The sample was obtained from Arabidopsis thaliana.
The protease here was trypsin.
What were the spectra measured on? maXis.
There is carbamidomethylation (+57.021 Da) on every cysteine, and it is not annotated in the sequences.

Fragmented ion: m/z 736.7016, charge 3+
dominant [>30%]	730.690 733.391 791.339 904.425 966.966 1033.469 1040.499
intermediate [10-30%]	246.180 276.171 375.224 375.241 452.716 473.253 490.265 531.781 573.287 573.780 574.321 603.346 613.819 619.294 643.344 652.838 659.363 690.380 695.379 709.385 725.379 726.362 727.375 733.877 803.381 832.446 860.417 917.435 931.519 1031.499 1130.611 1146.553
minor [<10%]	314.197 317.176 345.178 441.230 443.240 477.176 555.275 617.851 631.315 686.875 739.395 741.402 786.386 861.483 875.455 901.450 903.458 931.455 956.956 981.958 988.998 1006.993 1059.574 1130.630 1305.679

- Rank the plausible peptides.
  KFVDISKEDLELGDEDEVK
Match probability: 0.99

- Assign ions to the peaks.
  246.180 -> y2 | 276.171 -> b2 | 345.178 -> int SKE | 375.224 -> y3 | 375.241 -> b3 | 452.716 -> y8++ | 490.265 -> b4 | 531.781 -> b9++ | 573.780 -> y10++ | 603.346 -> b5 | 619.294 -> y5 | 652.838 -> b11++ | 690.380 -> b6 | 709.385 -> b12++ | 730.690 -> precursor-H2O+++ | 791.339 -> y7 | 803.381 -> y14++ | 904.425 -> y8 | 917.435 -> b16++ | 966.966 -> y17++ | 981.958 -> b17++ | 1031.499 -> b18++ | 1033.469 -> y9 | 1040.499 -> y18++ | 1146.553 -> y10

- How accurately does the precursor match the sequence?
  The expected m/z is 736.7021, making the error -0.7 ppm.